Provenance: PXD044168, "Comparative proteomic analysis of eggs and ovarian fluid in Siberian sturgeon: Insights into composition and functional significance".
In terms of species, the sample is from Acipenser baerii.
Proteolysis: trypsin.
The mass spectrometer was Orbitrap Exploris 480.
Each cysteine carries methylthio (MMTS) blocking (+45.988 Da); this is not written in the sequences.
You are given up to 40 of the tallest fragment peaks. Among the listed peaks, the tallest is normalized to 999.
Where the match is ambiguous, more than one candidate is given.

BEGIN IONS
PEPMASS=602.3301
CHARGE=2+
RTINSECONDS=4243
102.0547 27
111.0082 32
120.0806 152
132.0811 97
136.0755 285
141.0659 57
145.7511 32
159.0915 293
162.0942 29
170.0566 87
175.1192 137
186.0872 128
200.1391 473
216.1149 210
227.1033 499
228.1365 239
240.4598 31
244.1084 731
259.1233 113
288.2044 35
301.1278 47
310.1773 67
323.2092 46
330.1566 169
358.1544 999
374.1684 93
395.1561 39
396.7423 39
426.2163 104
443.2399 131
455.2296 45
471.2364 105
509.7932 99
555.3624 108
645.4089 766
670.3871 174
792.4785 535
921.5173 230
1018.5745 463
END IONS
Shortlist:
1) ANPEFPFLIR, 99%
PTMs: none
Formula: C58H86N14O14
Theoretical neutral mass: 1202.6448 Da
Precursor mass error: +0.7 ppm
Matched intensity: 34%
Backbone bonds with an ion: 6 of 9
Fragment assignments: 175.1192 = y1 | 288.2044 = y2 | 645.4089 = y5 | 323.2092 = y5(2+) | 792.4785 = y6 | 396.7423 = y6(2+) | 921.5173 = y7 | 1018.5745 = y8 | 509.7932 = y8(2+) | 186.0872 = b2 | 395.1561 = b4-NH3 | 102.0547 = immonium E | 120.0806 = immonium F